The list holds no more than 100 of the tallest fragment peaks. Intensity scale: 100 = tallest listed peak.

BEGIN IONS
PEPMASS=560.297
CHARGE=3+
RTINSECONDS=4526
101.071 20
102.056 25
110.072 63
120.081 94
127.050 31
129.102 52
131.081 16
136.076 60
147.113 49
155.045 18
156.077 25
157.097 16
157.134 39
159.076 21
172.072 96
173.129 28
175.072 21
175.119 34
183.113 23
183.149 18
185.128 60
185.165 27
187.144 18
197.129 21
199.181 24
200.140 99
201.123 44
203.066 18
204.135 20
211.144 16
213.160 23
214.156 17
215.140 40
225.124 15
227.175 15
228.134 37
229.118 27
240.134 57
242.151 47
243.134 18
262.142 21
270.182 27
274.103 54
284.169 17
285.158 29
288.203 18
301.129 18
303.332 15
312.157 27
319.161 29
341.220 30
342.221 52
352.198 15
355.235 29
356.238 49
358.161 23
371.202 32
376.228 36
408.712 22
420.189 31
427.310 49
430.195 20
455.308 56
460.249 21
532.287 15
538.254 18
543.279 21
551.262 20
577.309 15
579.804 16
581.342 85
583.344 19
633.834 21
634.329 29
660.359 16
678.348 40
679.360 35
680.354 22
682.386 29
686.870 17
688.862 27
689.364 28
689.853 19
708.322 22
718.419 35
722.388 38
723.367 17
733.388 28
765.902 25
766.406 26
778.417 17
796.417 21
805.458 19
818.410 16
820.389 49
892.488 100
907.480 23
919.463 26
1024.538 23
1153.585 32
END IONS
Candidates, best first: {"GNLQIEDLNTPISHK": 0.99}
Monoisotopic mass: 1677.8686 Da | Intensity explained: 27% | Bonds covered: 11 of 14 | Measured neutral mass: 1677.869 Da | Residues whose order the peaks leave open: G1-N2, D7-L8, P11-I12
Annotated peaks: 147.113 is y1, 284.169 is y2, 371.202 is y3, 581.342 is y5, 682.386 is y6, 796.417 is y7, 1024.538 is y9, 1153.585 is y10, 633.834 is y11++, 172.072 is b2, 285.158 is b3, 129.102 is y1-H2O, 778.417 is y7-H2O, 892.488 is y8-NH3, 688.862 is y12-H2O++, 689.364 is y12-NH3++, 155.045 is b2-NH3, 355.235 is int(LQI), 358.161 is int(IED), 101.071 is immonium Q, 102.056 is immonium E, 110.072 is immonium H

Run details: Digestion protease: trypsin. Precursor fragmentation: HCD.